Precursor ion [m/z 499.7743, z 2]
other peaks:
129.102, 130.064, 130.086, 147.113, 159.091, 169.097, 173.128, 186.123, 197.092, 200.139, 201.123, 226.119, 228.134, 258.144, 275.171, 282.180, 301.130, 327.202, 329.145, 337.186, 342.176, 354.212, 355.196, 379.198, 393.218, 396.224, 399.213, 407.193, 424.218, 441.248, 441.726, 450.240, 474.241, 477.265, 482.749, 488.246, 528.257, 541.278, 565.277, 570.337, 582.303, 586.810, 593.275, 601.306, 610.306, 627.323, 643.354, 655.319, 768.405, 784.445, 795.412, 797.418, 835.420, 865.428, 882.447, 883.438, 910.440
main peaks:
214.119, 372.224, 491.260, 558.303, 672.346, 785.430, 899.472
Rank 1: VNINWPQK
Conf.: confident
Modifications: none
Chemical formula: C46H71N13O12
Monoisotopic mass: 997.5345 Da
Intensity explained: 78%
Protein's organism: Schizosaccharomyces pombe
Observed mass: 997.534 Da
Residues the ladder does not order: none
Peaks accounted for: 785.430 y6, 214.119 b2, 899.472 y7, 372.224 y3, 672.346 y5, 558.303 y4, 491.260 precursor-NH3(2+), 197.092 b2-NH3, 147.113 y1, 882.447 y7-NH3, 186.123 a2, 200.139 internal NI-CO, 327.202 b3, 424.218 b4-NH3, 228.134 internal NI, 275.171 y2, 226.119 internal PQ, 655.319 y5-NH3, 627.323 b5, 441.248 b4, 528.257 internal NINW, 354.212 y3-H2O, 450.240 y7(2+), 441.726 y7-NH3(2+), 129.102 y1-H2O, 541.278 y4-NH3, 159.091 imm. W, 355.196 y3-NH3, 258.144 y2-NH3, 130.086 y1-NH3, 768.405 y6-NH3, 342.176 internal NIN, 393.218 y6(2+), 301.130 internal NW

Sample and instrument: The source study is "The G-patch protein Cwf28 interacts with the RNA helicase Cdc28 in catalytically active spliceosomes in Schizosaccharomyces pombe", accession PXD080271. The sample derives from Schizosaccharomyces pombe. The sample: strain: h- cwf28-TAP::KanMX4; genotype: Cwf28 C-terminally TAP-tagged; material: tandem affinity purification eluate from cells; treatment: bait: Cwf28-TAP; medium: YE + 5S, 32 °C; extract: tandem affinity purification, tryptic digest. Digest: trypsin. Which instrument and fragmentation? LTQ Orbitrap Elite and HCD.